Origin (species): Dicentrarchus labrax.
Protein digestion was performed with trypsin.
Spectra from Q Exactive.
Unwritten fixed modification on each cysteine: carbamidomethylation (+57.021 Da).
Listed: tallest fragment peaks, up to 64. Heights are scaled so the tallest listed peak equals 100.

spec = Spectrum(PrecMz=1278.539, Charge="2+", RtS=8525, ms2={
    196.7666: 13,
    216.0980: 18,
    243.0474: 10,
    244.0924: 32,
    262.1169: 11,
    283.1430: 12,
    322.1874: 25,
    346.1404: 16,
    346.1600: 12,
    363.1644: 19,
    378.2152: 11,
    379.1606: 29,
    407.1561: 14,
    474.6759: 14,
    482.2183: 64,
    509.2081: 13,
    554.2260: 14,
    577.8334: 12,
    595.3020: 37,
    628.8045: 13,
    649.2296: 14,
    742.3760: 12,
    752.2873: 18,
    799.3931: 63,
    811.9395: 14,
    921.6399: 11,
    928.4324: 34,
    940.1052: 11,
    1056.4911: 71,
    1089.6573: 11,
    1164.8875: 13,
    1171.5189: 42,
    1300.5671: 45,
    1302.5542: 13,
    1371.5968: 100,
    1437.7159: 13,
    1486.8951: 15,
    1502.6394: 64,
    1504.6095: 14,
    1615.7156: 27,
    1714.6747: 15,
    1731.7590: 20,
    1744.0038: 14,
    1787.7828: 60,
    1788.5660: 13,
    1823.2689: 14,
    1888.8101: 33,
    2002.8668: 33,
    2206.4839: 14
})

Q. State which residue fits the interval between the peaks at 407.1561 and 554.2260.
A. The match is phenylalanine (F): gap 147.0699, residue mass 147.0684.

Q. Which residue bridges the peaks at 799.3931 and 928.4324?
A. A gap of 129.0393 fits glutamate (E), residue mass 129.0426.

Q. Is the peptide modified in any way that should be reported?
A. Negative.

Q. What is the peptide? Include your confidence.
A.
  GDAYFNTGDLMAEDQEGFICFR	99%

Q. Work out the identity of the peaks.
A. 216.0980 (a3), 244.0924 (b3), 262.1169 (int FN), 322.1874 (y2), 363.1644 (int FNT), 379.1606 (a4), 407.1561 (b4), 482.2183 (y3), 554.2260 (b5), 595.3020 (y4), 742.3760 (y5), 752.2873 (b7-NH3), 799.3931 (y6), 928.4324 (y7), 1056.4911 (y8), 1171.5189 (y9), 1300.5671 (y10), 1371.5968 (y11), 1502.6394 (y12), 1615.7156 (y13), 1787.7828 (y15), 1888.8101 (y16), 2002.8668 (y17)

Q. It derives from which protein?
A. long-chain-fatty-acid--CoA ligase (A0A8P4GJI0), residues 489 to 510; it is shared, with other genes numbering 5.

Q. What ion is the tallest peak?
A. m/z 1371.5968 corresponds to y11, i.e. the last 11 residues (AEDQEGFICFR), charge 1+.